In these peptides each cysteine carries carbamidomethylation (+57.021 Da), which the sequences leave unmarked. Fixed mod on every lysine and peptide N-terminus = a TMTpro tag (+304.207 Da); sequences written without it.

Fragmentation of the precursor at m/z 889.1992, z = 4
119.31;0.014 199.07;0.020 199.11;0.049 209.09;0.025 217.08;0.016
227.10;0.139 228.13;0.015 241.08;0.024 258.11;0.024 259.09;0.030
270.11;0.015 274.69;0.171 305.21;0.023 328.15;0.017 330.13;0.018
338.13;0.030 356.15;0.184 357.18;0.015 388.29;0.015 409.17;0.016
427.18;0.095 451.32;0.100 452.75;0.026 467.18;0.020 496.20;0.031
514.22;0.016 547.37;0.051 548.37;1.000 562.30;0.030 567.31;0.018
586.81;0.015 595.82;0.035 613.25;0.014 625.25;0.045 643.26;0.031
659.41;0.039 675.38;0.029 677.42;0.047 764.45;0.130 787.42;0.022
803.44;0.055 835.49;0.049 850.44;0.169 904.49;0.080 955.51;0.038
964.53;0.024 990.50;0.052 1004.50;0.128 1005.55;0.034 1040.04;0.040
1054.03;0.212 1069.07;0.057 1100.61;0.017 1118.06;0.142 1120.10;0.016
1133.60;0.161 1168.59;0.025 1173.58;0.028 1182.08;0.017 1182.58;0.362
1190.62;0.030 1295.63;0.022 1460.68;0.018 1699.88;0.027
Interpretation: PCLQTPVTSERGS[Phospho]PIVQEPEEASEPK [95%]
Elemental formula: C137[13C]14H248N35[15N]4O54PS; Calculated mass: 3552.7668 Da; Mass error: +0.2 ppm; Explained intensity: 89%; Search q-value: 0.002; Protein's organism: Mus musculus
Matched peaks:
y1 +K: 451.32
y2 +P: 548.37
y2²⁺: 274.69
y3 +E: 677.42
y4 +S: 764.45
y5 +A: 835.49
y6 +E: 964.53
y8 +PE: 1190.62
y8²⁺: 595.82
b2 +PC: 562.30
b3 +L: 675.38
b4 +Q: 803.44
b5 +T: 904.49
b7 +PV: 1100.61
b11²⁺: 787.42
b15²⁺: 1004.50
b16²⁺ +V: 1054.03
b17²⁺ +Q: 1118.06
b18²⁺ +E: 1182.58
b20²⁺ +PE: 1295.63
y3-H2O: 659.41
y8-H2O²⁺: 586.81
b13-H3PO4: 1699.88
b13-H3PO4²⁺: 850.44
b15-H3PO4²⁺: 955.51
b17-H3PO4²⁺: 1069.07
b18-H3PO4²⁺: 1133.60
int SE-H2O: 199.07
int TP: 199.11
int EP-H2O: 209.09
int SE: 217.08
int EP: 227.10
int VQ: 228.13
int EE-H2O: 241.08
int QE: 258.11
int EE: 259.09
int EEA: 330.13
int EPE-H2O: 338.13
int EPE: 356.15
int VQE: 357.18
int PEEA: 427.18
int PEEAS: 514.22
int PIVQE: 567.31
int PEEASE: 643.26
intact tag: 305.21

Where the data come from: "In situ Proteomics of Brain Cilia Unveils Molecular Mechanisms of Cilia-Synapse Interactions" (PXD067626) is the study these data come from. Source organism: Mus musculus. Conditions of this sample: extract: streptavidin-enriched biotinylated proteins. Cleaved with trypsin. The data were collected using HCD fragmentation.